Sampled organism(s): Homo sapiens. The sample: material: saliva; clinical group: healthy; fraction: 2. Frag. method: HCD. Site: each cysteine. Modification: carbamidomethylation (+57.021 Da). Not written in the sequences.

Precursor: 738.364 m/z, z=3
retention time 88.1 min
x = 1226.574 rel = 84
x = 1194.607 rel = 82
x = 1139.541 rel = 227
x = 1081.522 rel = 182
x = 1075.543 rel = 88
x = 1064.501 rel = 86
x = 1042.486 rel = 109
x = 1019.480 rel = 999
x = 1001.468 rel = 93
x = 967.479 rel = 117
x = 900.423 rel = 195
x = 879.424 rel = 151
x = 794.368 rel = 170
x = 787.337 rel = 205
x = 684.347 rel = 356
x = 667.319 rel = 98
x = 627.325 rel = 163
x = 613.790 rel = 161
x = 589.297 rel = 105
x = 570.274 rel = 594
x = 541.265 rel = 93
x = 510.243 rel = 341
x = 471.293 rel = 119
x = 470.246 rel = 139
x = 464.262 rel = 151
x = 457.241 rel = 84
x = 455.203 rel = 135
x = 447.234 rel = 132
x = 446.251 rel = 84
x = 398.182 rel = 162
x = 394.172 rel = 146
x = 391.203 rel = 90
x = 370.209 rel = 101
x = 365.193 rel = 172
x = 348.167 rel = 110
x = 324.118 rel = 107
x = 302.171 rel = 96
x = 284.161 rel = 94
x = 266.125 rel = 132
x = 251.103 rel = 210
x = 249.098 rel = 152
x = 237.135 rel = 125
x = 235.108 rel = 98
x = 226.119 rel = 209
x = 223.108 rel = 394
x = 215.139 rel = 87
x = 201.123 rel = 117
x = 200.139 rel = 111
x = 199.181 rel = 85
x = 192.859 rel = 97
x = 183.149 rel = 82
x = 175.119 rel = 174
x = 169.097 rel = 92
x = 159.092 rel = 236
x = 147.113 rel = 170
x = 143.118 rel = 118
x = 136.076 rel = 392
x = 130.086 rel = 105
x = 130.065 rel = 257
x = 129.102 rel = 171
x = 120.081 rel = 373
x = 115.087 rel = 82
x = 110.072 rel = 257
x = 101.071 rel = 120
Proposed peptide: QHVVYGPWNLPQSSYSHLT, probability 0.99
Monoisotopic mass: 2212.0702 Da; Share of listed intensity explained: 58%; Protein: Extracellular matrix protein 1 (ECM1, Q16610); Residues: 186-204; Taxon: Homo sapiens; Neutral mass: 2212.070 Da; Residues the ladder does not order: Q1-H2, P11-Q12, S13-Y15, H17-T19
Explained peaks: 101.071: a1 | 110.072: imm. H | 136.076: imm. Y | 159.092: imm. W | 215.139: y2-H2O | 223.108: SY-CO internal | 226.119: PQ internal | 237.135: HV internal | 249.098: b2-NH3 | 251.103: SY internal | 266.125: b2 | 348.167: b3-NH3 | 365.193: b3 | 370.209: y3 | 391.203: b7++ | 398.182: PWN internal | 446.251: b4-H2O | 447.234: b4-NH3 | 455.203: GPWN internal | 457.241: y4 | 464.262: b4 | 510.243: y9++ | 541.265: b9++ | 589.297: b10-NH3++ | 627.325: b5 | 667.319: b6-NH3 | 684.347: b6 | 794.368: y7 | 967.479: b8 | 1001.468: y9-H2O | 1019.480: y9 | 1064.501: b9-NH3 | 1081.522: b9 | 1194.607: b10